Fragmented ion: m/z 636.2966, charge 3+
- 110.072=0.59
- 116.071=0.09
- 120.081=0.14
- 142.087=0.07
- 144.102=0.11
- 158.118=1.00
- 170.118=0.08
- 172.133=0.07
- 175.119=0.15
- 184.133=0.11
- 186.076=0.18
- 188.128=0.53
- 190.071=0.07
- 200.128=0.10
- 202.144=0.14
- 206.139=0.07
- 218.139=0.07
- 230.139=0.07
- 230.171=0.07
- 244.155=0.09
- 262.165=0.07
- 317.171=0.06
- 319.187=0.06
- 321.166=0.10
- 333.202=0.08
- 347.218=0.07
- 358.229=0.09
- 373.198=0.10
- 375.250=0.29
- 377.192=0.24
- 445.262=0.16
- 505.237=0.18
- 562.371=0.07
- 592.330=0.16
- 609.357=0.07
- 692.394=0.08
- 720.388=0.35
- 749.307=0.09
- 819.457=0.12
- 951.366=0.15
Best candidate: (+229.16)-QSFQVHSDEDNSER [near certain]
Calculated monoisotopic mass: 1905.8656 Da; Intensity explained: 36%; Species: Mus musculus; Observed mass: 1905.868 Da
What each peak is: y1 175.119; y4 505.237; y6 749.307; y8 951.366; b1 358.229; b2 445.262; b3 592.330; b4 720.388; b5 819.457; a4 692.394; H immonium 110.072; F immonium 120.081; intact tag 230.171

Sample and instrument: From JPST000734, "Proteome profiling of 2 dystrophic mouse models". The sample is from Mus musculus. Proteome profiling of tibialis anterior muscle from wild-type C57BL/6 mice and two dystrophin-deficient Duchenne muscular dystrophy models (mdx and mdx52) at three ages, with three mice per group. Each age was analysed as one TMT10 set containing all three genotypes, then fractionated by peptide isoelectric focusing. Experimental condition: strain: C57BL/6 background; material: tibialis anterior muscle; health: mixed: healthy and Duchenne muscular dystrophy models; time: 16 weeks of age; multiplexed genotypes: wild type, mdx, mdx52 (3 mice each); fraction: IEF fraction 36. Proteins were cut into peptides with trypsin. These are HCD spectra acquired on Q Exactive.